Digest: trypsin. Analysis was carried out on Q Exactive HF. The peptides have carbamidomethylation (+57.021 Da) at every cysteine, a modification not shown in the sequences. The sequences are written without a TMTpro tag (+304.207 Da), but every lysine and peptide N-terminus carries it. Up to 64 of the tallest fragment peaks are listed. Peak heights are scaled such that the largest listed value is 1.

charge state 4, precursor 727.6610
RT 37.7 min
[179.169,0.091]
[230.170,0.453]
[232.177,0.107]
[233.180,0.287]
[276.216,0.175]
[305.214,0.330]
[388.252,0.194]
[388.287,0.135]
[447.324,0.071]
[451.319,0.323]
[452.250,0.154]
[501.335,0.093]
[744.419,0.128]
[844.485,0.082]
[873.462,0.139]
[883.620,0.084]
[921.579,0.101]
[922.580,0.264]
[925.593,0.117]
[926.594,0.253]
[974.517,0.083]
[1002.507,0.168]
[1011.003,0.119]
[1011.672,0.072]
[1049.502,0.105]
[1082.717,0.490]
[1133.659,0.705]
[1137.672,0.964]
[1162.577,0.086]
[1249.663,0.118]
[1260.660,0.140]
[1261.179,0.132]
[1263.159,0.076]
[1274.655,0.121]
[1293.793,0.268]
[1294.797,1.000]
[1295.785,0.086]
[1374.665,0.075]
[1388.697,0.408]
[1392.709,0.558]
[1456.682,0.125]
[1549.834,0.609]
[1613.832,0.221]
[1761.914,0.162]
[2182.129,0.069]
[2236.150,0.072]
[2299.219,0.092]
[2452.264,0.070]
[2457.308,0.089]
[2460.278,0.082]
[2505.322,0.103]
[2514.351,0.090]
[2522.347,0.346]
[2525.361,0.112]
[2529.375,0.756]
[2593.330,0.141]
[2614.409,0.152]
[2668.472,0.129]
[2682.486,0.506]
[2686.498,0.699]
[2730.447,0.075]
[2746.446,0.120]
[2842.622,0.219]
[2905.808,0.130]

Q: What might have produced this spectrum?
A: M[Oxidation]LGGEEEKDPDAQKK [high]

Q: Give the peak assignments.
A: 1294.797 = y6, 1549.834 = b9-CH4SO, 1082.717 = y4, 305.214 = cleaved tag, 451.319 = y1, 1613.832 = b9, 1002.507 = b7-CH4SO, 1761.914 = b11-CH4SO, 452.250 = b1, 873.462 = b6-CH4SO, 744.419 = b5-CH4SO, 501.335 = b2-CH4SO, 2457.308 = b14, 883.620 = y2, 1011.672 = y3

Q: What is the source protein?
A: Complexin-2 (Cplx2, P84087), residues 19 to 33.

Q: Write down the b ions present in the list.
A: b1, b9 and b14.